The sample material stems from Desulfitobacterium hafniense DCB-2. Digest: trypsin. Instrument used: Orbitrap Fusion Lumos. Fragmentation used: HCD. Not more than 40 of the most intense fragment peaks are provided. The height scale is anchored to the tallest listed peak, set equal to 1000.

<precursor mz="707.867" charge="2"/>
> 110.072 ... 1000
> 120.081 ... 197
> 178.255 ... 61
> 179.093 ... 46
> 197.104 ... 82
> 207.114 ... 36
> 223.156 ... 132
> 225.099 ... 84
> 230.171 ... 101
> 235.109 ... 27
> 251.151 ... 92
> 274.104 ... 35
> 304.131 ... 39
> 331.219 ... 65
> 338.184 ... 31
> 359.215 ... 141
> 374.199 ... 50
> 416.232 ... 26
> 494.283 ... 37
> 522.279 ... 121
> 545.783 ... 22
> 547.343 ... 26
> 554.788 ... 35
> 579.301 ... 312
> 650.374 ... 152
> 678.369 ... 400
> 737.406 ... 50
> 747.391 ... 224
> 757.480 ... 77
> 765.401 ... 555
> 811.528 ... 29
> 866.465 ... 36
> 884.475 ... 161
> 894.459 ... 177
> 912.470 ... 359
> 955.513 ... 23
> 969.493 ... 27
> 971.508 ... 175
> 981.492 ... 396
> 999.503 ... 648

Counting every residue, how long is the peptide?
The peptide is 10 residues long.

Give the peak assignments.
416.232 = y3 +HLF, 359.215 = b1 +(tmt)-E, 522.279 = b2 +Y, 579.301 = b3 +G, 678.369 = b4 +V, 765.401 = b5 +S, 912.470 = b6 +F, 999.503 = b7 +S, 747.391 = b5-H2O, 894.459 = b6-H2O, 981.492 = b7-H2O, 331.219 = a1, 494.283 = a2, 650.374 = a4, 737.406 = a5, 884.475 = a6, 971.508 = a7, 197.104 = int(SH-CO), 207.114 = int(SF-CO), 223.156 = int(HL-CO), 225.099 = int(SH), 235.109 = int(SF), 251.151 = int(HL), 338.184 = int(SHL), 110.072 = Imm-H, 120.081 = Imm-F, 230.171 = tag ion

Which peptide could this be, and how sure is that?
(tmt)-EYGVSFSHLF, 99%

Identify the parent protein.
Radical SAM domain protein (Dhaf_3861, B8FS89), residues 209 to 218.

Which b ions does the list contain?
b1, b2, b3, b4, b5, b6 and b7.

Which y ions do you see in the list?
y3.

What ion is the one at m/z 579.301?
m/z 579.301: b3, the first 3 residues (EYG), charge 1+.